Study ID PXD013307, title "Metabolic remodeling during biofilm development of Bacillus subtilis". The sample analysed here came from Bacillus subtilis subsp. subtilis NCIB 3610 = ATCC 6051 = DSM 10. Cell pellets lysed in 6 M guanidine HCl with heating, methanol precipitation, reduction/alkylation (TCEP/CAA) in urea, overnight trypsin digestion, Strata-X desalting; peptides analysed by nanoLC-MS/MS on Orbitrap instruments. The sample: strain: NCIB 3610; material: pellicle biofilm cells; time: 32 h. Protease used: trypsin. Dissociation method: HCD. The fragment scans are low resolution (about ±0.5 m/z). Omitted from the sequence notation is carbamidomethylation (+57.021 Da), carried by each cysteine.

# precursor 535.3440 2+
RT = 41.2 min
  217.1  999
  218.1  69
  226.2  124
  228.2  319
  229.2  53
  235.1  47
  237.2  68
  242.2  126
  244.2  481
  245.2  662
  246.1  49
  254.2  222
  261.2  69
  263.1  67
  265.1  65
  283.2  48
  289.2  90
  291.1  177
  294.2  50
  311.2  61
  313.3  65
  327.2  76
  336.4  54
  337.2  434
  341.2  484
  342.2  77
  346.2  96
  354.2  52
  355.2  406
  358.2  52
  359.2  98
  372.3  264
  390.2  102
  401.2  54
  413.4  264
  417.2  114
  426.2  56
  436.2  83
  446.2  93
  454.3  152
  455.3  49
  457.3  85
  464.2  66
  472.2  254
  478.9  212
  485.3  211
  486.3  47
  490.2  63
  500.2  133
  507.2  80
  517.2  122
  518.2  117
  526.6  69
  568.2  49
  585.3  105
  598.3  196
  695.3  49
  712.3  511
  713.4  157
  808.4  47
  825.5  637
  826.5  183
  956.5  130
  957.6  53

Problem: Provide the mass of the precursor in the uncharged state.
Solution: 1068.673 Da, calculated as (m/z − 1.00728) × 2.

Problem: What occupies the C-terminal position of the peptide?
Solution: Lysine (K)

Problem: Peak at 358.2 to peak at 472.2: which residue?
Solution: The two peaks differ by 114.0; this matches asparagine (N), residue mass 114.0.

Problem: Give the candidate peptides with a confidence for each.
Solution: LMINLLKPK, high

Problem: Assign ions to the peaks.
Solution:
244.2	y2+
372.3	y3+
485.3	y4+
598.3	y5+
712.3	y6+
825.5	y7+
413.4	y7++
956.5	y8+
478.9	y8++
245.2	b2+
358.2	b3+
472.2	b4+
585.3	b5+
226.2	y2-H2O+
354.2	y3-H2O+
355.2	y3-NH3+
695.3	y6-NH3+
454.3	b4-H2O+
568.2	b5-NH3+
217.1	a2+
486.3	y4+ isotope
713.4	y6+ isotope
957.6	y8+ isotope

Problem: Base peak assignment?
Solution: That's a2+ at m/z 217.1, in other words the first 2 residues (LM), charge 1+, minus CO.

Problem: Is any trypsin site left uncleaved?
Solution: Missed sites: 0.

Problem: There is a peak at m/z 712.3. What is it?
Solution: The ion at m/z 712.3 is y6+, corresponding to the last 6 residues (NLLKPK), charge 1+.

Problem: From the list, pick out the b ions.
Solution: b2, b3, b4 and b5.